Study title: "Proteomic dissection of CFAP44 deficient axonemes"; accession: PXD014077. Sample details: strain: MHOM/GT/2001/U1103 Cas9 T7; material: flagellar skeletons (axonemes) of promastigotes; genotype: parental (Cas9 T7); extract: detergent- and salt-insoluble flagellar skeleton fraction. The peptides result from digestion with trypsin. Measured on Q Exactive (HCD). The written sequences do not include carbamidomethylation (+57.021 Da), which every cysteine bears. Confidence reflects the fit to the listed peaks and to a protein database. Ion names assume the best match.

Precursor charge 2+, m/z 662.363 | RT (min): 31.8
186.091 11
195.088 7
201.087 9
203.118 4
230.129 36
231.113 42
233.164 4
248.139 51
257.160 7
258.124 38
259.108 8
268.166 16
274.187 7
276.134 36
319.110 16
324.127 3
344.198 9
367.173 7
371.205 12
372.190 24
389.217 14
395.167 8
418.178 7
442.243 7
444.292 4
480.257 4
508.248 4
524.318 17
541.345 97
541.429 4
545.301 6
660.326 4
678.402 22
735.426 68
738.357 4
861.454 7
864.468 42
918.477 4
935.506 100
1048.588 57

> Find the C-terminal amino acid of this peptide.
Residue: arginine (R).

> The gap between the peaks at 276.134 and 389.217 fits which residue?
A residue mass of 113.084, that of leucine or isoleucine (L/I), matches the observed gap of 113.083.

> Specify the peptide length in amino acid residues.
Peptide length = 12 residues.

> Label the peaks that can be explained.
GH internal at 195.088 | AE internal at 201.087 | a2 at 248.139 | y2-NH3 at 257.160 | b2-H2O at 258.124 | b2-NH3 at 259.108 | PAV internal at 268.166 | y2 at 274.187 | b2 at 276.134 | EGH internal at 324.127 | b3-H2O at 371.205 | b3-NH3 at 372.190 | b3 at 389.217 | AEGH internal at 395.167 | b4-H2O at 442.243 | y4 at 444.292 | y5-NH3 at 524.318 | y5 at 541.345 | y6 at 678.402 | y7 at 735.426 | y8 at 864.468 | y9-NH3 at 918.477 | y9 at 935.506 | y10 at 1048.588

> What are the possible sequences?
QFIAEGHPAVVR
Certainty: high, 99%
Alternative assignments: none in contention

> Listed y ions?
y2, y4, y5, y6, y7, y8, y9 and y10.

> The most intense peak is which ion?
That's y9 at m/z 935.506, in other words the last 9 residues (AEGHPAVVR), charge 1+.